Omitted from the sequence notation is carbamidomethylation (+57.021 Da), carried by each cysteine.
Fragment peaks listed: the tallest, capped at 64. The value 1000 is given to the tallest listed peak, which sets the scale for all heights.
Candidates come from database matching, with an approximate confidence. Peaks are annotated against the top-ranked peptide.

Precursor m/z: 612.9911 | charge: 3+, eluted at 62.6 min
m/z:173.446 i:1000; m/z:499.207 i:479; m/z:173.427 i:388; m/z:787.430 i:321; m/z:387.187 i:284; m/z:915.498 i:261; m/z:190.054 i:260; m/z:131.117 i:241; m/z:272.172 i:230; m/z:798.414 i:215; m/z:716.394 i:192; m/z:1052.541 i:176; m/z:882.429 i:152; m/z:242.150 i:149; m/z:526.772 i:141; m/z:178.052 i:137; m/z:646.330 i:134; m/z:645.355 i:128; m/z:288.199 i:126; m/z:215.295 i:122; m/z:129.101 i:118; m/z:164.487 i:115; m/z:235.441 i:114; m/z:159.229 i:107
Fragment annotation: b2+ = 242.150; y2+ = 288.199; y9++ = 526.772; y5+ = 645.355; b12++ = 646.330; y6+ = 716.394; y7+ = 787.430; y14++ = 798.414; y8+ = 915.498; y9+ = 1052.541
Peptide: LQSLSQQHQAAVEELR (prob. 0.99)
PTMs: none | Chemical formula: C77H129N25O27 | Calculated monoisotopic mass: 1835.9490 Da | Mass error: +1.4 ppm | Explained intensity: 33% | Backbone bonds with an ion: 8 of 15 | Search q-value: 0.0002 | Protein: Golgin subfamily A member 4 (Golga4, Q91VW5) | Position in protein: 651-666 | Taxon: Mus musculus

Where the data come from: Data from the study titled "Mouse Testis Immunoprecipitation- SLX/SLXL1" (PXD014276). Species sampled: Mus musculus. Immunoprecipitation of SLX/SLXL1 from mouse testis lysate followed by mass spectrometry. Testes from wild type, Slx knockout, Slxl1 knockout and double knockout males were compared to identify interacting proteins. Recorded for this sample: material: testis lysate; treatment: SLX/SLXL1 antibody immunoprecipitation. Enzyme: trypsin. Frag. method: HCD.